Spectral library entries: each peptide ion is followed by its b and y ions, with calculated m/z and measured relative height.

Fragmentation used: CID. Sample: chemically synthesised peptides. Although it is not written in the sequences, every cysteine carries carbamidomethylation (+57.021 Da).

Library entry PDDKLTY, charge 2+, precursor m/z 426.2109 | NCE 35
182.081 100 y1
213.087 21 b2
228.608 6 b4(2+)
283.129 49 y2
285.150 1 b5(2+)
328.114 17 b3
335.674 47 b6(2+)
377.685 2 y6(2+)
396.213 10 y3
456.209 27 b4
524.308 19 y4
569.293 33 b5
639.335 61 y5
670.341 83 b6
754.362 68 y6

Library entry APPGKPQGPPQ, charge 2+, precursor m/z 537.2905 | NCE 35
169.097 10 b2
244.129 3 y2
266.150 2 b3
323.171 2 b4
341.182 5 y3
398.203 5 y4
451.266 8 b5
453.246 71 y9(2+)
464.256 4 b10(2+)
501.772 77 y10(2+)
623.315 15 y6
676.378 5 b7
733.399 4 b8
751.410 2 y7
808.431 7 y8
830.452 2 b9
905.484 100 y9

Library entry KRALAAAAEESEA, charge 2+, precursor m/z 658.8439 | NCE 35
219.098 1 y2
285.203 7 b2
306.130 4 y3
341.722 4 b7(2+)
356.240 7 b3
435.172 3 y4
441.761 11 b9(2+)
469.325 7 b4
506.283 16 b10(2+)
540.362 18 b5
549.799 25 b11(2+)
564.215 6 y5
594.796 6 y12(2+)
611.399 24 b6
614.320 100 b12(2+)
635.252 10 y6
682.436 19 b7
706.289 2 y7
753.473 17 b8
777.326 2 y8
848.363 2 y9
882.516 22 b9
1011.558 17 b10
1098.590 4 b11
1188.585 3 y12

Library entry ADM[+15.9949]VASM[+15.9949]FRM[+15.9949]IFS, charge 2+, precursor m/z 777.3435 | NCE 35
253.118 2 y2
334.107 3 b3
433.175 3 b4
504.212 4 b5
513.238 1 y4
594.746 24 b10(2+)
610.794 2 y10(2+)
651.288 52 b11(2+)
669.339 8 y5
684.311 3 y11(2+)
724.822 100 b12(2+)
738.280 5 b7
816.407 8 y6
885.348 5 b8
963.443 3 y7
1041.449 5 b9
1050.475 11 y8
1121.512 7 y9
1188.485 4 b10
1220.580 2 y10
1301.569 13 b11

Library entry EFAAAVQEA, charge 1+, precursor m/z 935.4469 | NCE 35
347.156 4 y3
419.193 3 b4
446.225 6 y4
490.230 9 b5
517.262 4 y5
588.299 5 y6
589.298 33 b6
659.336 6 y7
717.357 24 b7
806.404 2 y8
846.399 100 b8

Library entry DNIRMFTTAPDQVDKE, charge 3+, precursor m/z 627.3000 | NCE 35
230.077 2 b2
245.629 7 y4(2+)
276.155 6 y2
343.161 2 b3
367.172 4 y6(2+)
389.189 3 b6(2+)
391.182 9 y3
415.698 42 y7(2+)
439.713 4 b7(2+)
451.217 11 y8(2+)
490.251 12 y4
499.262 7 b4
501.741 7 y9(2+)
525.755 65 b9(2+)
552.264 6 y10(2+)
574.282 22 b10(2+)
618.309 26 y5
631.795 1 b11(2+)
691.319 2 y12(2+)
695.825 7 b12(2+)
733.336 6 y6
745.359 19 b13(2+)
769.369 6 y13(2+)
777.371 11 b6
802.872 12 b14(2+)
825.911 6 y14(2+)
830.389 100 y7
866.920 36 b15(2+)
878.419 6 b7
882.933 2 y15(2+)
901.426 7 y8
979.467 8 b8
1002.474 3 y9
1050.504 21 b9
1103.521 2 y10

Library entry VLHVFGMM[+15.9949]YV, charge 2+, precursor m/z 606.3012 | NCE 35
281.150 21 y2
350.219 4 b3
428.185 11 y3
449.287 7 b4
466.230 14 b8(2+)
547.762 100 b9(2+)
556.767 3 y9(2+)
559.225 3 y4
596.355 23 b5
616.247 1 y5
653.377 2 b6
763.315 6 y6
784.417 11 b7
862.384 2 y7
931.453 46 b8
999.443 1 y8
1094.516 8 b9

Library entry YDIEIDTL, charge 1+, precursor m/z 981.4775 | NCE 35
279.098 1 b2
392.182 6 b3
461.261 2 y4
521.224 31 b4
590.303 8 y5
634.308 48 b5
703.387 9 y6
749.335 41 b6
850.383 100 b7

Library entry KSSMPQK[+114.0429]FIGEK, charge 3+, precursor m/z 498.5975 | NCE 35
147.113 5 y1
216.134 4 b2
266.133 1 b5(2+)
276.155 5 y2
297.168 2 y5(2+)
303.166 2 b3
330.163 2 b6(2+)
333.177 55 y3
418.237 36 y6(2+)
434.207 47 b4
446.261 32 y4
451.232 27 b7(2+)
482.267 8 y7(2+)
524.766 9 b8(2+)
531.260 100 b5
581.308 21 b9(2+)
593.329 70 y5
596.313 13 y9(2+)
609.819 5 b10(2+)
639.829 12 y10(2+)
659.318 19 b6
674.340 27 b11(2+)
683.345 55 y11(2+)
835.467 22 y6
901.456 4 b7
1048.524 1 b8
1060.579 4 y8

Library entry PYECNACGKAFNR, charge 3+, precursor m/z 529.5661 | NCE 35
175.119 2 y1
261.123 11 b2
289.162 2 y2
346.696 2 y6(2+)
390.166 6 b3
426.711 4 y7(2+)
436.230 6 y3
462.229 4 y8(2+)
507.267 16 y4
519.251 6 y9(2+)
550.197 2 b4
576.234 2 b10(2+)
599.266 29 y10(2+)
635.362 2 y5
649.768 2 b11(2+)
664.240 100 b5
692.384 6 y6
735.277 3 b6
745.319 63 y12(2+)
852.414 2 y7

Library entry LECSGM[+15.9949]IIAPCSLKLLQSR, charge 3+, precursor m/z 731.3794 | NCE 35
243.134 8 b2
372.740 1 y6(2+)
390.210 2 y3
403.165 6 b3
429.282 2 y7(2+)
472.798 3 y8(2+)
490.197 2 b4
503.294 4 y4
547.218 3 b5
552.813 4 y9(2+)
601.340 54 y10(2+)
616.378 7 y5
636.858 64 y11(2+)
694.253 71 b6
744.473 4 y6
749.942 16 y13(2+)
807.338 7 b7
823.460 15 y14(2+)
845.422 2 b15(2+)
851.971 44 y15(2+)
857.557 4 y7
895.487 49 y16(2+)
901.964 2 b16(2+)
920.422 11 b8
944.589 8 y8
975.502 100 y17(2+)
991.459 8 b9
1009.510 2 b18(2+)
1040.023 5 y18(2+)
1088.511 2 b10
1201.672 4 y10
1272.709 1 y11

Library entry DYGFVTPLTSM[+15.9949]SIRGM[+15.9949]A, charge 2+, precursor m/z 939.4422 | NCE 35
279.098 1 b2
336.119 5 b3
450.213 8 y4
483.187 9 b4
563.297 2 y5
582.256 12 b5
598.294 5 y11(2+)
648.818 5 y12(2+)
650.329 6 y6
683.304 23 b6
698.352 2 y13(2+)
771.886 4 y14(2+)
780.356 1 b7
792.890 1 b14(2+)
797.364 4 y7
800.397 8 y15(2+)
821.401 3 b15(2+)
881.929 4 y16(2+)
884.396 15 y8
893.440 8 b8
894.918 17 b16(2+)
985.444 15 y9
994.488 5 b9
1081.520 2 b10
1098.528 2 y10
1195.581 100 y11
1228.555 2 b11
1296.629 54 y12
1315.588 1 b12
1395.697 11 y13
1428.672 5 b13
1584.773 6 b14

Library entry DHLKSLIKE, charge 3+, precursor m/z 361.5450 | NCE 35
148.060 20 y1
183.592 11 b3(2+)
195.123 4 y3(2+)
247.640 9 b4(2+)
251.665 9 y4(2+)
253.093 61 b2
276.155 20 y2
291.156 9 b5(2+)
295.181 15 y5(2+)
347.698 24 b6(2+)
366.177 43 b3
389.239 100 y3
404.240 4 b7(2+)
415.771 48 y7(2+)
468.287 30 b8(2+)
484.300 13 y8(2+)
494.272 54 b4
502.324 26 y4
589.356 24 y5
807.472 6 b7